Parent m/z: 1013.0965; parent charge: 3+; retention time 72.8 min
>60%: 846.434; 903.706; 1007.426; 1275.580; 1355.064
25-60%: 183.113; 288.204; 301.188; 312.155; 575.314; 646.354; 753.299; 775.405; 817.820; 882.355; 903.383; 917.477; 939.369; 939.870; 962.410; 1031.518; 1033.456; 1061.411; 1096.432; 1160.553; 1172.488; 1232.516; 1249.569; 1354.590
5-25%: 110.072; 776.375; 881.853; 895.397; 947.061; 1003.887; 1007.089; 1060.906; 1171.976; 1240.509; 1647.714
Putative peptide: VTEPMHAENEHDDEQDENAAEASAELR
Match probability: 0.99
Also possible: nothing close
PTMs: none
Calculated mass: 3036.2639 Da
Error: +1.2 ppm
Matched intensity: 72%
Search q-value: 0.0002
Species: Gallus gallus
Termini: one end was not made by the enzyme
Fragment ions: imm H (110.072) | b2-H2O (183.113) | y2 (288.204) | b3-H2O (312.155) | y5 (575.314) | y6 (646.354) | b13^2 (753.299) | y7 (775.405) | b14^2 (817.820) | y8 (846.434) | b15^2 (881.853) | b15^2 13C (882.355) | b8 (895.397) | y9 (917.477) | b16^2 (939.369) | b16^2 13C (939.870) | b17^2 (1003.887) | prec-H2O^3 (1007.089) | prec-NH3^3 (1007.426) | y10 (1031.518) | b18^2 (1060.906) | b18^2 13C (1061.411) | b19^2 (1096.432) | y11 (1160.553) | y21^2 (1171.976) | y21^2 13C (1172.488) | y22^2 (1240.509) | y12 (1275.580) | y15 (1647.714)

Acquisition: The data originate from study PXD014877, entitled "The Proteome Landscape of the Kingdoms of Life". Recorded for this sample: organism: Gallus gallus; fraction: high-pH fraction 7. The peptides come from proteins digested with trypsin. The measurements used Q Exactive as the mass spectrometer and HCD for fragmentation.